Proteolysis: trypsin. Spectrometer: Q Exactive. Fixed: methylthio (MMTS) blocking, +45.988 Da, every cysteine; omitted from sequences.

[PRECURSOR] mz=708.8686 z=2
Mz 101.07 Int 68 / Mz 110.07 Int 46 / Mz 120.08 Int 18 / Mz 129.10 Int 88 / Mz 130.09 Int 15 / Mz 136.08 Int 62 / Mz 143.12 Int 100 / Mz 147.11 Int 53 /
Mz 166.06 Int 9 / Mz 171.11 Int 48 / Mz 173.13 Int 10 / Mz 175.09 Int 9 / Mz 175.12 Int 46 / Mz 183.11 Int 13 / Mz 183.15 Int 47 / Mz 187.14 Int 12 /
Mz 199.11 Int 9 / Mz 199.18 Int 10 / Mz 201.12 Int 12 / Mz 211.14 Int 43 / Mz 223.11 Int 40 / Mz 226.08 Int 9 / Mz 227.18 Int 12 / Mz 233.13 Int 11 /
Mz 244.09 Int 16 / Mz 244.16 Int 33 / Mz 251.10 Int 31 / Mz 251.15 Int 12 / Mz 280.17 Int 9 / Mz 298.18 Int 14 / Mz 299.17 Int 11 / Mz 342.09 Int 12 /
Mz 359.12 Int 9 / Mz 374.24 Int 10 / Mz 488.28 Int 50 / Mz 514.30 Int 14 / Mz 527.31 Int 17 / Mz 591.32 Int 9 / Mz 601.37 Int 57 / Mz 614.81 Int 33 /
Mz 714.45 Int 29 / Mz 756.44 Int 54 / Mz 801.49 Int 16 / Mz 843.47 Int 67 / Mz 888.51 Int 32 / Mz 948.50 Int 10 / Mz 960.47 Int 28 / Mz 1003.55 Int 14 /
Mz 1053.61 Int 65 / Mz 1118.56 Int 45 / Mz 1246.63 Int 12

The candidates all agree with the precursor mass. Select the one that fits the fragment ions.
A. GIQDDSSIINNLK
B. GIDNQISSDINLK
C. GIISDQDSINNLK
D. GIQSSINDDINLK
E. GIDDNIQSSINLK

A, that is, GIQDDSSIINNLK.

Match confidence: 0.99
Peak labels:
143.12 → a2
129.10 → y1-H2O
101.07 → imm(Q)
601.37 → y5
147.11 → y1
488.28 → y4
171.11 → b2
1118.56 → y10
614.81 → y11-H2O++
888.51 → y8
714.45 → y6
801.49 → y7
130.09 → y1-NH3
1003.55 → y9
1246.63 → y11
299.17 → b3
374.24 → y3
359.12 → internal-QDD